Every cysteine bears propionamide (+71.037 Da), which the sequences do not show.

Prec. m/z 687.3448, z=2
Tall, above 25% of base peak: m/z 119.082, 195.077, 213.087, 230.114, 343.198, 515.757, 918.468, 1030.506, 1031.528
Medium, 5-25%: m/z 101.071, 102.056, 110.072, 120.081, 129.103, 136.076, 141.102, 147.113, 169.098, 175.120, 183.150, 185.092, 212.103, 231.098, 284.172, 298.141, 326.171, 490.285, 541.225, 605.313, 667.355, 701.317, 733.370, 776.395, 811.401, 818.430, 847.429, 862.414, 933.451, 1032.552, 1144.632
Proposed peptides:
1. ETLPAEQDLT[Formyl]TK, probability 45%
2. ETLPAEQDLTT[Formyl]K, probability 45%
Source protein: Proteasome subunit alpha type-1 (PSMA1, P25786); Location: 197-208; Species: Homo sapiens; Precursor neutral mass: 1372.675 Da
Labelled peaks (top candidate): imm Q at 101.071, a_1 at 102.056, y_1-H2O at 129.103, y_1 at 147.113, b_2-H2O at 213.087, b_2 at 231.098, PAE internal at 298.141, b_3-H2O at 326.171, y_4 at 490.285, y_9++ at 515.757, PAEQD internal at 541.225, y_5 at 605.313, y_6 at 733.370, y_7 at 862.414, y_8 at 933.451, y_9 at 1030.506

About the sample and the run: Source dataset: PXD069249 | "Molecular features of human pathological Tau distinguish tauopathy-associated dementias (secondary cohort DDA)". The material is from Homo sapiens. Sample details: material: brain tissue, Brodmann area 39; extract: sarkosyl-insoluble fraction; clinical group: progressive supranuclear palsy. Protein cleavage by trypsin. Instrument: Q Exactive HF (fragmentation by HCD).